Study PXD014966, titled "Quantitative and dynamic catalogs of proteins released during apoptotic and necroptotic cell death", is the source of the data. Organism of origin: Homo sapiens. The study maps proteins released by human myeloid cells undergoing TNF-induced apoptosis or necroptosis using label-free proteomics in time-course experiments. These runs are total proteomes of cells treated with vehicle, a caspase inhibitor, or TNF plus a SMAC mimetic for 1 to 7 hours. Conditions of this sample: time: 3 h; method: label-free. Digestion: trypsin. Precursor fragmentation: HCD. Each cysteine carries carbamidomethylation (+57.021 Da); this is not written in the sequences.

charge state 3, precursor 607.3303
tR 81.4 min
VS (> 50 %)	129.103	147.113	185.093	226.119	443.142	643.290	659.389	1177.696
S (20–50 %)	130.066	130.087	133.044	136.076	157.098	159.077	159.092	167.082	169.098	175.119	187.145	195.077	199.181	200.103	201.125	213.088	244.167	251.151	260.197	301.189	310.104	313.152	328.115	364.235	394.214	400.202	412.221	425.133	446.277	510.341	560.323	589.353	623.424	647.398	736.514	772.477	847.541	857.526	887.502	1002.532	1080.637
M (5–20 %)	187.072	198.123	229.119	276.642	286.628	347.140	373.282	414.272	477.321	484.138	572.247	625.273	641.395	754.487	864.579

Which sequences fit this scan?
  PQSVCAPSEQLLHLIK | 0.99

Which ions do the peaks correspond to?
- 129.103: y1-18
- 130.087: y1-17
- 133.044: imm. C(cam)
- 147.113: y1
- 187.145: y3^2+
- 198.123: a2
- 226.119: b2
- 260.197: y2
- 313.152: b3
- 347.140: int SVC
- 364.235: int LLH
- 373.282: y3
- 394.214: b4-18
- 412.221: b4
- 477.321: int LLHL
- 510.341: y4
- 572.247: b5
- 589.353: y10^2+
- 623.424: y5
- 625.273: b6-18
- 643.290: b6
- 736.514: y6
- 847.541: y7-17
- 864.579: y7
- 1080.637: y9
- 1177.696: y10

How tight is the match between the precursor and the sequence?
Calculated m/z 607.3293 implies an error of +1.6 ppm.

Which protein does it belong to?
Cleavage stimulation factor subunit 1 (CSTF1, Q05048), residues 40 to 55.

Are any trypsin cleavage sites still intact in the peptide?
It has none.

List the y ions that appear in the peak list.
y1, y2, y3, y4, y5, y6, y7, y9 and y10.